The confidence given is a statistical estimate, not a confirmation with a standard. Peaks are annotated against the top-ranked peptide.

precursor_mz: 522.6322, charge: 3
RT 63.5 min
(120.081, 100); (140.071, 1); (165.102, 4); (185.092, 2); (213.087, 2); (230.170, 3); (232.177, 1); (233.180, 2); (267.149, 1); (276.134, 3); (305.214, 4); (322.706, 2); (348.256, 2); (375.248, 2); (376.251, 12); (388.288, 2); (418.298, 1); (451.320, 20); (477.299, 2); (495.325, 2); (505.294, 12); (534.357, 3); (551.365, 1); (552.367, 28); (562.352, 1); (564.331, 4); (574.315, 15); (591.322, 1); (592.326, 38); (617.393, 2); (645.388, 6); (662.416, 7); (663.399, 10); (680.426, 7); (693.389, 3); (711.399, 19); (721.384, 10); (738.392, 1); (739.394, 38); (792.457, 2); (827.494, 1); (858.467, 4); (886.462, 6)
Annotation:
F immonium: 120.08
int(FQ): 276.13
whole tag: 305.21
a1: 348.26
b1: 376.25
y1: 451.32
a2: 477.30
b2: 505.29
y2-H2O: 534.36
y2: 552.37
a3: 564.33
b3-H2O: 574.32
b3: 592.33
y3-H2O: 662.42
y3-NH3: 663.40
y3: 680.43
a4: 711.40
b4-H2O: 721.38
b4: 739.39
y4: 827.49
a5: 858.47
b5: 886.46
Top hit: [TMTpro]-AESFFQTK[TMTpro] (confident)
Modifications: a TMTpro tag on the N-terminus and a TMTpro tag on K8 | Molecular formula: C60[13C]14H114N12[15N]4O20 | Matched intensity: 89% | Backbone bonds with an ion: 7 of 7 | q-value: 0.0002 | Source protein: Acylamino-acid-releasing enzyme (Apeh, P13676) | Location: 173-180 | Observed mass: 1564.875 Da | Order taken from the database: none

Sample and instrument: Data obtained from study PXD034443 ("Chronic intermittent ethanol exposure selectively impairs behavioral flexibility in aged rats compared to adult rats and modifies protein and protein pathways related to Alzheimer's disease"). Sample: Rattus norvegicus. Experimental condition: material: hippocampus; time: aged (70 weeks old at start); tmt mix: ethanol gavage and water gavage rats; fraction: 10. Digested with trypsin. The data come from Q Exactive HF.